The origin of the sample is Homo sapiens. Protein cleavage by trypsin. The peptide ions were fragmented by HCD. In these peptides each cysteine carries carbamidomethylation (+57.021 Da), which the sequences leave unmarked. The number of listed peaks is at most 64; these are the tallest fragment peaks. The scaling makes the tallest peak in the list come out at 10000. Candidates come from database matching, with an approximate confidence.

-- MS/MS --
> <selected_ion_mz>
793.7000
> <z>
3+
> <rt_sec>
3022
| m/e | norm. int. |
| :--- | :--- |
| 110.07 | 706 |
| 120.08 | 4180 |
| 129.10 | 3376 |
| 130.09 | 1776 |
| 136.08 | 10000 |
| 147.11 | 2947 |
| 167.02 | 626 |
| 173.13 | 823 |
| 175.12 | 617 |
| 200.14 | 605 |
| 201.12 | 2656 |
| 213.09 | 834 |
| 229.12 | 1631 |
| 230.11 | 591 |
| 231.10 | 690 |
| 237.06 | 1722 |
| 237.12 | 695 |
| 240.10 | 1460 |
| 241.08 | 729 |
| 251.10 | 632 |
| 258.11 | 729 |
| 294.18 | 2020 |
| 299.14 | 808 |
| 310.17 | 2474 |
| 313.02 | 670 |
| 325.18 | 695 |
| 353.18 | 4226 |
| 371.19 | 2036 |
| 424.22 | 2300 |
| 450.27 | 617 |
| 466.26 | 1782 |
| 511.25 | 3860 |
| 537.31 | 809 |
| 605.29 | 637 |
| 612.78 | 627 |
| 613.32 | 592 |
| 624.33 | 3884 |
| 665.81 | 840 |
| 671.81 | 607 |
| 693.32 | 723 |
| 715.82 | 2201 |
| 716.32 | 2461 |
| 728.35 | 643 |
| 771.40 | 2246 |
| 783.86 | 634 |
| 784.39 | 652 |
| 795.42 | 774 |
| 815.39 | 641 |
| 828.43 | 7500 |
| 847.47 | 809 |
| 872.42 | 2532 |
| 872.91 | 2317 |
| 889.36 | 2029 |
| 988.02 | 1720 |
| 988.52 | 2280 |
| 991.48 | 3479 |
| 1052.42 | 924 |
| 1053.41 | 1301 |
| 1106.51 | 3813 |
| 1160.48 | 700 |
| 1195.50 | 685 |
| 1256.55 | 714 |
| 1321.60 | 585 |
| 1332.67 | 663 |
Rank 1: EQLLEDSTEDLDYGFLSNYK - 0.99
Molecular formula: C105H155N23O40
Precursor mass error: -0.8 ppm
Backbone bonds with an ion: 15 of 19
Fragment assignments: {"imm. Y": 136.08, "y7": 828.43, "b3-H2O": 353.18, "imm. F": 120.08, "y5": 624.33, "y4": 511.25, "y9": 1106.51, "y8": 991.48, "y1-H2O": 129.10, "y1": 147.11, "internal LS": 201.12, "y2": 310.17, "y3": 424.22, "y6": 771.40, "b3": 371.19, "b4-H2O": 466.26, "y1-NH3": 130.09, "internal DL": 229.12, "b2-H2O": 240.10, "internal TE-H2O": 213.09, "internal LS-CO": 173.13, "b2-NH3": 241.08, "b2": 258.11, "b11-NH3": 1256.55, "b10": 1160.48, "internal TE": 231.10, "b6": 728.35, "b7": 815.39, "b5": 613.32, "a2": 230.11}